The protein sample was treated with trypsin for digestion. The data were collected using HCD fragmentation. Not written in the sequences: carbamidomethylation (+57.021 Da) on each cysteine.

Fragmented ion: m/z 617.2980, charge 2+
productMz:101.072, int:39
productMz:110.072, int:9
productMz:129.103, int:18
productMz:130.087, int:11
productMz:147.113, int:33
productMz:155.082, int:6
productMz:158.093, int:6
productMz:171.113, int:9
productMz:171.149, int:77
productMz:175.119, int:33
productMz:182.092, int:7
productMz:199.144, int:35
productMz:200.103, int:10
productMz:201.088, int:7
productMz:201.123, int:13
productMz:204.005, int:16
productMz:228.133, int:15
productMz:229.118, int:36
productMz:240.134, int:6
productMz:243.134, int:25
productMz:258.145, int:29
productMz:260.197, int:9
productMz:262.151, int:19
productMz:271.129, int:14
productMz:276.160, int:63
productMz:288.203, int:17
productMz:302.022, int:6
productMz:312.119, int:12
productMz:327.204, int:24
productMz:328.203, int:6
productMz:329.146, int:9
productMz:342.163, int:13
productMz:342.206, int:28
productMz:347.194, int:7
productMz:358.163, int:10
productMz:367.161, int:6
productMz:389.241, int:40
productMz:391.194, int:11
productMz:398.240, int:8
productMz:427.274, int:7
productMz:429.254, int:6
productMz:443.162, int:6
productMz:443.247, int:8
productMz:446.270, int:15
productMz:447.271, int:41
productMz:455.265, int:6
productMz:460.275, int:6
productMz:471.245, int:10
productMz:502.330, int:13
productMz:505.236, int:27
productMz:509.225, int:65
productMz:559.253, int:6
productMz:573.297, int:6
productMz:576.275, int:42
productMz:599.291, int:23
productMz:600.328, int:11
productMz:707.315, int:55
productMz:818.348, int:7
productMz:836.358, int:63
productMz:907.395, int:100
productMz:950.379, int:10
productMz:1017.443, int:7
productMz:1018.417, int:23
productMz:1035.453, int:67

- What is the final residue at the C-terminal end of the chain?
  R, arginine.

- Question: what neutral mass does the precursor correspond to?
  1232.581 Da, where the mass equals 2 times (m/z − 1.00728).

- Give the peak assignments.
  [(175.119, "y1 +R"), (262.151, "y2 +S"), (391.194, "y3 +E"), (505.236, "y4 +N"), (576.275, "y5 +A"), (707.315, "y6 +M"), (836.358, "y7 +E"), (907.395, "y8 +A"), (1035.453, "y9 +Q"), (199.144, "b2 +VV"), (327.204, "b3 +Q"), (398.240, "b4 +A"), (158.093, "y1-NH3"), (559.253, "y5-NH3"), (818.348, "y7-H2O"), (1017.443, "y9-H2O"), (509.225, "y9-H2O²⁺"), (171.149, "a2"), (200.103, "QA internal"), (201.088, "AE internal"), (228.133, "VQ internal"), (329.146, "QAE internal"), (101.072, "Q immonium")]

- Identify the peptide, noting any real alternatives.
    VVQAEMANESR (99%)

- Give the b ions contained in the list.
  b2, b3 and b4.